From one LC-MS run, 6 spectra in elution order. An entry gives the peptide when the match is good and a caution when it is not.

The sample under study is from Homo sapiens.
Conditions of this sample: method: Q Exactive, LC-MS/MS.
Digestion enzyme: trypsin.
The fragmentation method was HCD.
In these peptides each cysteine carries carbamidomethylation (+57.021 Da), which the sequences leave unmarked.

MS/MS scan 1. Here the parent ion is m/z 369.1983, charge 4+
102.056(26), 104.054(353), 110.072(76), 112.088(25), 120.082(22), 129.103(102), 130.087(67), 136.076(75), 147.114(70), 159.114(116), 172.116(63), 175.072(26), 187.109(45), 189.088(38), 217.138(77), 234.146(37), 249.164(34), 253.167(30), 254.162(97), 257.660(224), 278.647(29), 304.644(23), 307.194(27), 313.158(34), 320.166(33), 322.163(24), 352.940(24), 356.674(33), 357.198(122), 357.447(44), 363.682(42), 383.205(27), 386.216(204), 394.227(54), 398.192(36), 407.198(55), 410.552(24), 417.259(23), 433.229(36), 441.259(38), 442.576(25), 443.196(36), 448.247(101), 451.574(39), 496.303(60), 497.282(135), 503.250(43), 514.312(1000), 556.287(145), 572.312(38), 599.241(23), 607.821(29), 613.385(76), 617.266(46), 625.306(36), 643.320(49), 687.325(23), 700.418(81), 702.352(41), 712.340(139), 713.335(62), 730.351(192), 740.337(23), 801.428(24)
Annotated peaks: {"104.05": "imm(M)", "112.09": "imm(R-NH3)", "129.10": "y1-H2O", "130.09": "y1-NH3", "147.11": "y1", "159.11": "int. SV-CO", "175.07": "int. SS", "187.11": "int. SV", "217.14": "a2", "234.15": "y6 3+", "254.16": "int. PR", "257.66": "y4 2+", "307.19": "y5 2+", "394.23": "y7 2+", "410.55": "y11 3+", "417.26": "y3", "441.26": "int. LRGN", "448.25": "y12 3+", "496.30": "y4-H2O", "497.28": "y4-NH3", "514.31": "y4", "613.39": "y5", "687.33": "b6", "700.42": "y6"}
Possible sequences:
1. MLRGNDSSVPRNK: 0.99
Share of listed intensity explained: 58%
From protein: Sec1 family domain-containing protein 1 (SCFD1, Q8WVM8)
Residues: 573-585

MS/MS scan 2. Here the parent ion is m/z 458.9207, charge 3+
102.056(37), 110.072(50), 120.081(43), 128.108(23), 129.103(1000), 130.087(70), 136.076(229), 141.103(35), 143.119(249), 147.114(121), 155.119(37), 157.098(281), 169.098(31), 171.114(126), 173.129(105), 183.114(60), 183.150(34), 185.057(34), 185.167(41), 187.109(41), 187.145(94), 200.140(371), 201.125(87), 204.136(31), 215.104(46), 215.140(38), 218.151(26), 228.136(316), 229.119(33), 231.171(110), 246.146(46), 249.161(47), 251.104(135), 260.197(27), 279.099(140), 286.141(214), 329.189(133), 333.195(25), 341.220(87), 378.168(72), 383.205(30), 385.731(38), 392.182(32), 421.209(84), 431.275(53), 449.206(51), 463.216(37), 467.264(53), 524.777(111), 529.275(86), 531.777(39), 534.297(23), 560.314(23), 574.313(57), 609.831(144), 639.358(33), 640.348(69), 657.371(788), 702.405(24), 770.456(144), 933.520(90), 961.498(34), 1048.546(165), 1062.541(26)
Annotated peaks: {"102.06": "imm(E)", "129.10": "a2", "130.09": "y1-NH3", "136.08": "imm(Y)", "143.12": "int. VA-CO", "147.11": "y1", "157.10": "b2", "171.11": "int. VA", "187.11": "int. VD-CO", "200.14": "a3", "215.10": "int. VD", "228.14": "b3", "251.10": "int. DY-CO", "279.10": "int. DY", "286.14": "int. AVD", "329.19": "y5 2+", "378.17": "int. VDY", "383.21": "int. PER", "385.73": "y6 2+", "392.18": "int. DYL", "431.28": "y3", "449.21": "int. AVDY", "467.26": "y7 2+", "524.78": "y8 2+", "560.31": "y4", "574.31": "y9 2+", "609.83": "y10 2+", "639.36": "y5-H2O", "640.35": "y5-NH3", "657.37": "y5", "770.46": "y6", "933.52": "y7", "1048.55": "y8"}
Possible sequences:
1. GVAVDYLPERQK: 0.99
Share of listed intensity explained: 78%
From protein: Prolyl 4-hydroxylase subunit alpha-1 (P4HA1, P13674)
Residues: 277-288

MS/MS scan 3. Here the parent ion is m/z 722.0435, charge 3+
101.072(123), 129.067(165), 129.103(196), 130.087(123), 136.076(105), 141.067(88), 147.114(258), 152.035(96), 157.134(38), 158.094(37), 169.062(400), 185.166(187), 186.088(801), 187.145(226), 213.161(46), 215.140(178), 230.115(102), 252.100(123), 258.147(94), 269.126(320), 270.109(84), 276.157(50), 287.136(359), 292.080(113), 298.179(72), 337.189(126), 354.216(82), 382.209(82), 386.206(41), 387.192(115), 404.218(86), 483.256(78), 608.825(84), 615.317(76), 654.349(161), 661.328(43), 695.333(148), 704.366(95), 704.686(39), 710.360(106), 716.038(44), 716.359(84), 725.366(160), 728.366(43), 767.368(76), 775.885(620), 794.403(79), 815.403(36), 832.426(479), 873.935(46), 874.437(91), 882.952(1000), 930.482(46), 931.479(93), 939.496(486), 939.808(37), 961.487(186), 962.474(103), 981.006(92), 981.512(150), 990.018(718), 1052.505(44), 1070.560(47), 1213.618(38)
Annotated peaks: {"101.07": "imm(Q)", "129.10": "y1-H2O", "130.09": "y1-NH3", "136.08": "imm(Y)", "147.11": "y1", "158.09": "a2", "169.06": "b2-NH3", "186.09": "b2", "187.15": "int. TL-CO", "215.14": "int. TL", "230.12": "int. QT", "258.15": "y2-H2O", "269.13": "b3-H2O", "270.11": "b3-NH3", "276.16": "y2", "287.14": "b3", "382.21": "b4-H2O", "386.21": "y3-H2O", "387.19": "y3-NH3", "404.22": "y3", "483.26": "b5-H2O", "661.33": "y10 2+", "695.33": "y5", "716.04": "prec-H2O 3+", "716.36": "prec-NH3 3+", "725.37": "y11 2+", "767.37": "y12-NH3 2+", "775.89": "y12 2+", "794.40": "y6", "832.43": "y13 2+", "874.44": "y14-NH3 2+", "882.95": "y14 2+", "930.48": "y15-H2O 2+", "939.50": "y15 2+", "981.01": "y16-H2O 2+", "981.51": "y16-NH3 2+", "990.02": "y16 2+"}
Possible sequences:
1. GQTLTLTQQQRDVYQQEK: 0.99
Share of listed intensity explained: 78%
From protein: Calcium-transporting ATPase type 2C member 1 (ATP2C1, P98194)
Residues: 497-514

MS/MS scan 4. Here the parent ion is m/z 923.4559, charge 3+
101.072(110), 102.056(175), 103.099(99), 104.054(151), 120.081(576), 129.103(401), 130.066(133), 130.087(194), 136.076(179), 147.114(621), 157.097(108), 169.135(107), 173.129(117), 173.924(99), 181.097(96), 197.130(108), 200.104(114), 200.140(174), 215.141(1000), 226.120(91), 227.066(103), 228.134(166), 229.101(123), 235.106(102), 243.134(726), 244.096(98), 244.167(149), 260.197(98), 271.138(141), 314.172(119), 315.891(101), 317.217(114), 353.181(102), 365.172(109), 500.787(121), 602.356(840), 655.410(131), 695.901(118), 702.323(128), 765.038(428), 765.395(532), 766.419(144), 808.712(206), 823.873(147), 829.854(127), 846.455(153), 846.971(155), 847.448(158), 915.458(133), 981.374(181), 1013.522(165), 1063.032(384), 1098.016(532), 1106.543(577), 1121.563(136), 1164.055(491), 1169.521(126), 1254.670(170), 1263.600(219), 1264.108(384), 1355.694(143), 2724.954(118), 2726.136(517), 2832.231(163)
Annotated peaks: {"101.07": "imm(Q)", "102.06": "imm(E)", "120.08": "imm(F)", "129.10": "y1-H2O", "130.09": "y1-NH3", "136.08": "imm(Y)", "147.11": "y1", "200.10": "int. AQ", "200.14": "int. NL-CO", "215.14": "a2", "228.13": "int. NL", "235.11": "int. SF", "243.13": "b2", "260.20": "y2", "314.17": "b3", "602.36": "y6", "1063.03": "y19 2+", "1098.02": "y20-NH3 2+", "1106.54": "y20 2+", "1121.56": "y10", "1164.06": "y21 2+", "1169.52": "b11-NH3", "1263.60": "y23 2+", "1264.11": "y23 2+ 13C", "1355.69": "y12"}
Possible sequences:
1. LEAQDSGEEARNLSFNELYPSGTLK: 0.90
Share of listed intensity explained: 58%
From protein: Protein ELYS (AHCTF1, Q8WYP5)
Residues: 1528-1552

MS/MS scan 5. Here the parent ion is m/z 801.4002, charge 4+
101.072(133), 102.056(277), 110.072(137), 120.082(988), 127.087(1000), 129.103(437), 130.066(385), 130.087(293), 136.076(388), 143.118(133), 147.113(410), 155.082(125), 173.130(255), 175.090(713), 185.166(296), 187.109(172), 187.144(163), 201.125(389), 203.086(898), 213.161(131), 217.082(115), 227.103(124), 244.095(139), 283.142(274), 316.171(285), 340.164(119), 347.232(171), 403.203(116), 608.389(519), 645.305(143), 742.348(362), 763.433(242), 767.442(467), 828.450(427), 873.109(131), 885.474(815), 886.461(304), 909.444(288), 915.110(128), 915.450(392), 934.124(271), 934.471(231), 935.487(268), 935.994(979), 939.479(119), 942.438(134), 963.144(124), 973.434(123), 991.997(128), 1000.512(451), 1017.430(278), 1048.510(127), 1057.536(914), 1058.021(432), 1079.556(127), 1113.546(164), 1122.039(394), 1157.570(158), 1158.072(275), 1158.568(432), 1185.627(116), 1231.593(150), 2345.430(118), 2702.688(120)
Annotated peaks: {"101.07": "imm(Q)", "102.06": "imm(E)", "110.07": "imm(H)", "120.08": "imm(F)", "127.09": "int. GP-CO", "129.10": "y1-H2O", "130.09": "y1-NH3", "147.11": "y1", "155.08": "int. GP", "173.13": "int. LS-CO", "175.09": "a2", "185.17": "int. VL-CO", "201.13": "int. LS", "203.09": "b2", "213.16": "int. VL", "217.08": "int. TN[Deamidated]", "244.10": "int. EN", "283.14": "int. PGQ", "316.17": "b3", "340.16": "int. GPGQ", "347.23": "y3", "403.20": "b4", "742.35": "b8", "763.43": "y13 2+", "767.44": "y7", "885.47": "y15 2+", "915.11": "y24 3+", "915.45": "y24 3+ 13C", "934.12": "y25 3+", "935.99": "y16 2+", "942.44": "b10-H2O", "963.14": "y26 3+", "992.00": "y17-NH3 2+", "1000.51": "y17 2+", "1048.51": "y18-H2O 2+", "1057.54": "y18 2+", "1113.55": "y19-NH3 2+", "1122.04": "y19 2+", "1157.57": "y20 2+", "1158.07": "y20 2+ 13C", "1158.57": "y20 2+ 13C2"}
Possible sequences:
1. AMLSGPGQFAENETN[Deamidated]EVNFREIPSHVLSK: 0.80
2. AMLSGPGQFAENETNEVN[Deamidated]FREIPSHVLSK: 0.20
Positional isomers that this scan does not fully resolve.
From protein: Elongin-C (ELOC, Q15369)
Residues: 44-72

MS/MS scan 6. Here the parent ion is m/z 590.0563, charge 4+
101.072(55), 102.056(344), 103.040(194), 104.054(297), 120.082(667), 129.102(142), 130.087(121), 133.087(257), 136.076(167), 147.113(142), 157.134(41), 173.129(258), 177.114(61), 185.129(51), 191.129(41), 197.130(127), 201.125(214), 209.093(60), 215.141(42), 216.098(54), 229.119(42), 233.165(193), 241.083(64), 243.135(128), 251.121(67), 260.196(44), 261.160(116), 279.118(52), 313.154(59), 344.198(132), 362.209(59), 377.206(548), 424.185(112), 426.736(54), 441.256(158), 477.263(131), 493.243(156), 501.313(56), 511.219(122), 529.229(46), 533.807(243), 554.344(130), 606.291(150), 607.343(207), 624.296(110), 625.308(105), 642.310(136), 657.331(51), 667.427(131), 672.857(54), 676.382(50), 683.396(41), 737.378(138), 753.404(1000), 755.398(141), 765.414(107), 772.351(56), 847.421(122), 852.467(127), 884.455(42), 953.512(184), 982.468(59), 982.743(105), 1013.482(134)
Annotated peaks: {"101.07": "imm(Q)", "102.06": "a1", "104.05": "imm(M)", "120.08": "imm(F)", "129.10": "y1-H2O", "130.09": "y1-NH3", "147.11": "y1", "173.13": "int. SL-CO", "197.13": "int. VP", "201.13": "int. SL", "209.09": "b2-H2O", "215.14": "int. LT", "216.10": "int. SQ", "233.17": "int. FL-CO", "243.14": "int. LE", "251.12": "int. MF-CO", "261.16": "int. FL", "279.12": "int. MF", "313.15": "int. PSQ", "344.20": "int. FLT-H2O", "362.21": "int. FLT", "377.21": "y6 2+", "424.19": "b4-H2O", "426.74": "y7 2+", "477.26": "y8 2+", "511.22": "b5-H2O", "529.23": "b5", "533.81": "y9 2+", "607.34": "y10 2+", "624.30": "b6-H2O", "642.31": "b6", "672.86": "y11 2+", "737.38": "y12 2+", "753.40": "y6", "755.40": "b7", "852.47": "y7", "953.51": "y8", "1013.48": "b9"}
Possible sequences:
1. EPSQSLLEEMFLTVPESHRK: 0.99
Share of listed intensity explained: 73%
From protein: Cerebellar degeneration-related protein 2 (CDR2, Q01850)
Residues: 285-304